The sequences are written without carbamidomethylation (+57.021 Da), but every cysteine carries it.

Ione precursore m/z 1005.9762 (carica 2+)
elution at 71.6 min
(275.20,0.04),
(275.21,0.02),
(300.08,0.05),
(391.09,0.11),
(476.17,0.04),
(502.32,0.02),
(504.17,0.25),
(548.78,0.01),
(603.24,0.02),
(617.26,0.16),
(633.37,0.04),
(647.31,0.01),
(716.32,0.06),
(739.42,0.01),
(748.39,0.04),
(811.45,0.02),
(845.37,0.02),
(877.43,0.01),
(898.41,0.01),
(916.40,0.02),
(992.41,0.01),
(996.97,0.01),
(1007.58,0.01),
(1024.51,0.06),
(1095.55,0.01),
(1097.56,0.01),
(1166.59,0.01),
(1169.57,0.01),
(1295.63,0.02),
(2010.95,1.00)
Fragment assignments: 275.21 y2+; 391.09 b3+; 476.17 a4+; 502.32 y4+; 504.17 b4+; 617.26 b5+; 633.37 y5+; 716.32 b6+; 748.39 y6+; 845.37 b7+; 877.43 y7+; 898.41 b8-H2O+; 916.40 b8+; 996.97 precursor-H2O++; 1024.51 y8+; 1095.55 y9+; 1166.59 y10+; 1295.63 y11+; 2010.95 precursor+
First choice: DCDLIVEAAFEDMQVKK, probability 99%
Chemical formula: C86H139N21O30S2; Calculated monoisotopic mass: 2009.9438 Da; Mass error: -3.0 ppm; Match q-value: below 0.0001; Observed mass: 2009.938 Da; Residues the ladder does not order: D1-D3, Q14-V15

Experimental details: Digestion was done with trypsin.